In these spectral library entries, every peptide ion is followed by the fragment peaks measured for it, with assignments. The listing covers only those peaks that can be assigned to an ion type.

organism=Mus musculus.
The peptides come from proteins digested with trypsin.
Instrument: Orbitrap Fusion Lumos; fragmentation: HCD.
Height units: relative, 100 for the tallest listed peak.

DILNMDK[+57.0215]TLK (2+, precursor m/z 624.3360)
{129.102, 9} y1-H2O
{130.086, 5} y1-NH3
{147.112, 10} y1
{201.123, 100} a2
{228.134, 9} int. LN
{229.119, 41} b2
{260.199, 3} y2
{342.203, 5} b3
{361.245, 5} y3
{445.228, 2} y7-NH3 2+
{453.741, 7} y7 2+
{456.247, 3} b4
{501.767, 3} y8-NH3 2+
{510.282, 13} y8 2+
{546.364, 13} y4
{661.389, 15} y5
{774.418, 2} y6-H2O
{792.430, 24} y6
{888.460, 3} y7-H2O
{889.445, 10} y7-NH3
{906.472, 55} y7
{1001.541, 2} y8-H2O
{1002.529, 7} y8-NH3
{1019.553, 42} y8
How sure: 90%

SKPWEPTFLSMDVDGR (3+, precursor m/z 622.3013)
{120.080, 43} immonium F
{175.119, 10} y1
{191.085, 10} int. SM-CO
{199.108, 5} b2-NH3
{201.124, 9} int. LS
{216.134, 13} b2
{219.079, 5} int. SM
{232.140, 51} y2
{256.145, 8} int. PW-CO
{284.138, 17} int. PW
{328.166, 7} int. PTF-H2O
{334.108, 7} int. SMD
{346.177, 6} int. PTF
{347.169, 15} y3
{413.182, 25} int. PWE
{446.235, 31} y4
{561.264, 65} y5
{611.288, 8} b5-NH3
{628.311, 10} b5
{692.301, 39} y6
{758.352, 9} int. PWEPTF
{761.327, 6} y7-H2O
{779.333, 100} y7
{808.395, 12} b7-H2O
{826.406, 14} b7
{892.414, 21} y8
{955.459, 6} b8-H2O
{956.453, 6} b8-NH3
{973.470, 24} b8
{1039.475, 7} y9
{1086.550, 5} b9
{1237.585, 5} y11
{1238.580, 6} y11 isotope
How sure: 98%

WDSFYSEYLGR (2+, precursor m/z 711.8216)
{120.081, 10} immonium F
{136.076, 13} immonium Y
{158.093, 3} y1-NH3
{159.092, 58} immonium W
{175.119, 8} y1
{207.113, 8} int. SF-CO
{232.141, 10} y2
{235.109, 5} int. SF
{274.121, 7} a2
{302.115, 24} b2
{328.200, 3} y3-NH3
{345.226, 9} y3
{361.156, 6} a3
{371.137, 10} b3-H2O
{389.148, 15} b3
{508.289, 24} y4
{619.323, 3} y5-H2O
{637.333, 16} y5
{706.352, 3} y6-H2O
{724.366, 78} y6
{869.421, 4} y7-H2O
{887.428, 93} y7
{1034.496, 43} y8
{1103.518, 5} y9-H2O
{1121.526, 100} y9
{1218.541, 7} y10-H2O
{1236.553, 63} y10
How sure: 99%